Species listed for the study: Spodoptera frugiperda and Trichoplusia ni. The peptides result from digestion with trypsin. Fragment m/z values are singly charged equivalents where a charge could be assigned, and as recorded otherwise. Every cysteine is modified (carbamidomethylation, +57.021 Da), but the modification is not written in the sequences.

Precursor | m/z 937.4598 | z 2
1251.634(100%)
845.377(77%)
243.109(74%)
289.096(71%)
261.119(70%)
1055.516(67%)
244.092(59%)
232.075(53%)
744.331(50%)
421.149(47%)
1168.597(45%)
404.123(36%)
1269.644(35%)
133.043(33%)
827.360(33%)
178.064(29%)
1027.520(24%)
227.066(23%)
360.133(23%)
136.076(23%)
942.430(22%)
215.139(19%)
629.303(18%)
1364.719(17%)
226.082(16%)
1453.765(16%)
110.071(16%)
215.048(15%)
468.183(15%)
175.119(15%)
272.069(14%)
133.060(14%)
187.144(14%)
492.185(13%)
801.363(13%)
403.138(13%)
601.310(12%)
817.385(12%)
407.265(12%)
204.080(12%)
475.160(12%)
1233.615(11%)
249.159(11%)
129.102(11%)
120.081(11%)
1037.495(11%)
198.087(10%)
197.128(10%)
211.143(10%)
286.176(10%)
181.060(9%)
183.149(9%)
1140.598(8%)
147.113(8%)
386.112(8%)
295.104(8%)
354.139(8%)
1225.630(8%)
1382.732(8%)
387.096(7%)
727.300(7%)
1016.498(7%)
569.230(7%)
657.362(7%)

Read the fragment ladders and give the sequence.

Precursor record: m/z 937.4598 | charge 2+ | neutral mass 1872.905 Da.

y ions read from the C-terminal end; the starting point is water plus a proton (19.018):
y1 133.060: +114.042 = N
y2 261.119: +128.059 = Q
y3 421.149: +160.030 = C(+57.02)
y4 492.185: +71.036 = A
Delta (MH+ - last y): 1381.73 = an unassigned stretch

b ions read from the N-terminal end; the starting point is a proton (1.007):
b? 629.303: +628.296 = an unassigned stretch
b? 744.331: +115.028 = D
b? 845.377: +101.046 = T
b? 942.430: +97.053 = P
b? 1055.516: +113.086 = L/I
b? 1168.597: +113.081 = L/I
b? 1269.644: +101.047 = T
b? 1382.732: +113.088 = L/I
b? 1453.765: +71.033 = A
What remains between the final b ion and the whole peptide (MH+, less water)? 402.14 = an unassigned stretch

Putting the steps together: {628.296}DTPLLTLACQN. This is not a full sequence. I and L are not distinguished.

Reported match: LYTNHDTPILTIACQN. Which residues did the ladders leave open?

LYTNH accounts for the 628.296 gap (calc. 628.297).
Peptide mass: 1872.904 Da (calculated).

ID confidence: 0.95
Peak annotations:
110.071,imm H
133.043,imm C(cam)
133.060,y1
136.076,imm Y
183.149,int. PI-CO
187.144,int. LT-CO
197.128,int. LT-H2O
204.080,int. AC-CO
211.143,int. PI
215.139,int. LT
232.075,int. AC
243.109,y2-H2O
244.092,y2-NH3
249.159,a2
261.119,y2
286.176,int. TIA
289.096,int. CQ
354.139,int. HDT
360.133,int. ACQ
403.138,y3-H2O
404.123,y3-NH3
421.149,y3
468.183,int. TNHD
475.160,y4-NH3
492.185,y4
601.310,a5
629.303,b5
727.300,b6-NH3
744.331,b6
817.385,a7
827.360,b7-H2O
845.377,b7
942.430,b8
1027.520,a9
1037.495,b9-H2O
1055.516,b9
1140.598,a10
1168.597,b10
1251.634,b11-H2O
1269.644,b11
1364.719,b12-H2O
1382.732,b12
1453.765,b13